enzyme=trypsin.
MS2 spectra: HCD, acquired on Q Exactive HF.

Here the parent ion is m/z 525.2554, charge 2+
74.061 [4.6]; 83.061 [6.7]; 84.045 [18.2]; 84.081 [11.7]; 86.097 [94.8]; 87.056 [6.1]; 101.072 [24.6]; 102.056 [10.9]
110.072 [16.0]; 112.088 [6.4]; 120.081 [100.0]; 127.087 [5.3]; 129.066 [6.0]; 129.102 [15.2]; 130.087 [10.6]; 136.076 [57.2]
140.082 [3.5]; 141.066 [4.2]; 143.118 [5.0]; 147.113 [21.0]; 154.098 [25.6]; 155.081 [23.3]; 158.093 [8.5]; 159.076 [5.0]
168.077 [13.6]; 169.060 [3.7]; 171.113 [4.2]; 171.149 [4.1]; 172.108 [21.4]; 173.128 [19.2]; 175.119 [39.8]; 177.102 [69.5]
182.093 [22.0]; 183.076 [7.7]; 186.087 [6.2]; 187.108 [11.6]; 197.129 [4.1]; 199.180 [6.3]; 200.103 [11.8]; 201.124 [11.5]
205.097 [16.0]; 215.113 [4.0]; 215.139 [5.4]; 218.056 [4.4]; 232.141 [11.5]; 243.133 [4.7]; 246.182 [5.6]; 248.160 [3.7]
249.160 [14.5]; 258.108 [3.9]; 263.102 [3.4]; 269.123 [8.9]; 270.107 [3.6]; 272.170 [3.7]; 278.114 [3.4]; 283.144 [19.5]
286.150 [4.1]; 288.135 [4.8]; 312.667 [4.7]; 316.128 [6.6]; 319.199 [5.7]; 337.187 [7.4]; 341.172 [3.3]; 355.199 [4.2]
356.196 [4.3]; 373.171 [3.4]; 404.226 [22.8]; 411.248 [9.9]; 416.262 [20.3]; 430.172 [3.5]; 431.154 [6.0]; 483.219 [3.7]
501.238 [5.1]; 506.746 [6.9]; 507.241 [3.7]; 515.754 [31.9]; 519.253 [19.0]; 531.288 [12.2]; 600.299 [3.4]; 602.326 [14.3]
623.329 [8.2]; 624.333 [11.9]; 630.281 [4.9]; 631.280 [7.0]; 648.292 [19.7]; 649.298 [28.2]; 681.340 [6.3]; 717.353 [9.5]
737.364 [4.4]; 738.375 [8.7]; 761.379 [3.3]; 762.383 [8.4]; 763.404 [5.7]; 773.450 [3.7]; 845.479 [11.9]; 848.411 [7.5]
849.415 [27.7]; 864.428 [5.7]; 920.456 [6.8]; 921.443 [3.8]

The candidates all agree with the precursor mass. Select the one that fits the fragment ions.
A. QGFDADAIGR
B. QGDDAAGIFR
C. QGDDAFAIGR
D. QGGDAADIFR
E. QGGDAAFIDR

Candidate A.

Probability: 99%
What each peak is:
m/z 175.119: y1 +R
m/z 232.141: y2 +G
m/z 416.262: y4 +AI
m/z 531.288: y5 +D
m/z 602.326: y6 +A
m/z 717.353: y7 +D
m/z 864.428: y8 +F
m/z 921.443: y9 +G
m/z 186.087: b2 +QG
m/z 215.113: y2-NH3
m/z 168.077: b2-H2O
m/z 169.060: b2-NH3
m/z 316.128: b3-NH3
m/z 430.172: b4-H2O
m/z 431.154: b4-NH3
m/z 101.072: a1
m/z 158.093: a2
m/z 258.108: ADA internal
m/z 84.045: immonium Q-NH3
m/z 86.097: immonium L/I
m/z 112.088: immonium R-NH3
m/z 120.081: immonium F